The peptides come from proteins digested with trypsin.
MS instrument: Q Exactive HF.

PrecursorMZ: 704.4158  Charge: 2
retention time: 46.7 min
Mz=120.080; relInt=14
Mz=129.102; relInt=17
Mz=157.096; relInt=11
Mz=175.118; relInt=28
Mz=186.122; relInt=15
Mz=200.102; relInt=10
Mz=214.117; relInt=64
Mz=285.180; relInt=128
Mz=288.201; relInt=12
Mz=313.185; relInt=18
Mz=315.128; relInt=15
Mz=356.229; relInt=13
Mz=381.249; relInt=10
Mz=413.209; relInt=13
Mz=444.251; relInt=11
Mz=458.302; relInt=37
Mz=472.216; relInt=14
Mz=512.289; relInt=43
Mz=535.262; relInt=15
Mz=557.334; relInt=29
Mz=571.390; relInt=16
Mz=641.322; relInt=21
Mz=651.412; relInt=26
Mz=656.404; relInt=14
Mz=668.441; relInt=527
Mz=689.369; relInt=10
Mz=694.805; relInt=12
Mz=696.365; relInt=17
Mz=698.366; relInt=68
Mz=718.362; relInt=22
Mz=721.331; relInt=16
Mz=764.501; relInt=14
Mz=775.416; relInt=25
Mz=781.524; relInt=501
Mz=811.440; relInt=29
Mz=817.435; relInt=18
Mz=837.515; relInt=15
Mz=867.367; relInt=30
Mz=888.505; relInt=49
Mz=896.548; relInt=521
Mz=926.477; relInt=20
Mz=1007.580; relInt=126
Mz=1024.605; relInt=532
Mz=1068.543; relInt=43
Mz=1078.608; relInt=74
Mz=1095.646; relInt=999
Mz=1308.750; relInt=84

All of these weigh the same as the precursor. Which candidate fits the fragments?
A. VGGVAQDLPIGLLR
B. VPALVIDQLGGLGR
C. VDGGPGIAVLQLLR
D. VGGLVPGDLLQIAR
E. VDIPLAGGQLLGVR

VGGVAQDLPIGLLR, listed as A. Number of matched b and y ions: 13 for A, 3 for B, 3 for C, 4 for D and 2 for E.

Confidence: firm, 99%
Matched peaks:
- 129.102: a2
- 157.096: b2
- 175.118: y1
- 186.122: a3
- 200.102: internal-AQ
- 214.117: b3
- 288.201: y2
- 313.185: b4
- 315.128: internal-AQD
- 381.249: internal-LPIG
- 458.302: y4
- 571.390: y5
- 651.412: y6-NH3
- 668.441: y6
- 764.501: y7-NH3
- 781.524: y7
- 896.548: y8
- 1007.580: y9-NH3
- 1024.605: y9
- 1078.608: y10-NH3
- 1095.646: y10
- 1308.750: y13